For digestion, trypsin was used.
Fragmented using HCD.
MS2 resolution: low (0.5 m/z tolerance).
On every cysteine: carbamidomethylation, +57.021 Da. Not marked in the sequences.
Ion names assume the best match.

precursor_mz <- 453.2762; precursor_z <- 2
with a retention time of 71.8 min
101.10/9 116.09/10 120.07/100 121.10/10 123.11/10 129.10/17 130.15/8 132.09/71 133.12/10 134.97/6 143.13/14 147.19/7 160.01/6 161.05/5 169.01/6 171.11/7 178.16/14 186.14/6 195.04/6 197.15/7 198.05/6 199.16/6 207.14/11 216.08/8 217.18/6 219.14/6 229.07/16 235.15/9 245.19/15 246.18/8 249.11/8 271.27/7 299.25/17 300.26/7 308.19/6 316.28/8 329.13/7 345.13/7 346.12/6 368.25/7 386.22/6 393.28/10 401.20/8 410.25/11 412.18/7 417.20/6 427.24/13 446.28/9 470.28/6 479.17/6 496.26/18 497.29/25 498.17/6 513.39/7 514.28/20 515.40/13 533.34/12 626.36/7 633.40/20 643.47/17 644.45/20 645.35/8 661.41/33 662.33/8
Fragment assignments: 132.09: y1 +L; 245.19: y2 +L; 186.14: b2 +KG; 299.25: b3 +I; 427.24: b4 +Q; 514.28: b5 +S; 661.41: b6 +F; 169.01: b2-17; 410.25: b4-17; 496.26: b5-18; 497.29: b5-17; 101.10: a1; 271.27: a3; 633.40: a6; 120.07: immonium F; 498.17: b5-17 M+1; 662.33: b6 M+1
Call: KGIQSFLL
Confidence: confident
Modifications: none
Molecular formula: C43H72N10O11
Theoretical neutral mass: 904.5382 Da
Error: -0.4 ppm
Cleavages seen: 6 of 7
Order taken from the database: K1-G2